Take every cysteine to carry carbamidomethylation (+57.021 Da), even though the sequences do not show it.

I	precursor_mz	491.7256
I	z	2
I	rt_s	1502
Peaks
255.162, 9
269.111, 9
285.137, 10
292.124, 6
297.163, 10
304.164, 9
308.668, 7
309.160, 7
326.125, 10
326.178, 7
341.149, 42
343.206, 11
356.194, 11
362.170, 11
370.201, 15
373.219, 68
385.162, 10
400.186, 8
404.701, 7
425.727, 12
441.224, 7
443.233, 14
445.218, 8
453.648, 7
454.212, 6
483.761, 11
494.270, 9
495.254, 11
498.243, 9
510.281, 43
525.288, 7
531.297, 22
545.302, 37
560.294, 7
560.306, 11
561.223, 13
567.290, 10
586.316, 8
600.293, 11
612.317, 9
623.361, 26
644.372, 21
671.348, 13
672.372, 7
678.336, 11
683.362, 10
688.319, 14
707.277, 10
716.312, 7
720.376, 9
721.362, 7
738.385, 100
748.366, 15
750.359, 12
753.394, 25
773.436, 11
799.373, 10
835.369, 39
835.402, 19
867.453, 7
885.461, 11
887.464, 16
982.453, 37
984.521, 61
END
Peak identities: 309.160 = b5^2, 560.294 = b4, 600.293 = b5-NH3, 707.277 = y6, 835.369 = y7
Match: FKFHGMSE (probable, 90%)
PTMs: none; Share of listed intensity explained: 7%; Protein match: Ubiquinol oxidase subunit 2 (qoxA, A0A0H3C994); Species: Caulobacter vibrioides; Neutral mass: 981.437 Da

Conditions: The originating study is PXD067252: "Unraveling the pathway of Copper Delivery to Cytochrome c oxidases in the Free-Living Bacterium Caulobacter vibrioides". Derived from Caulobacter vibrioides NA1000. Experimental condition: strain: NA1000; material: whole cells. Cleaved with trypsin. Run on timsTOF Pro.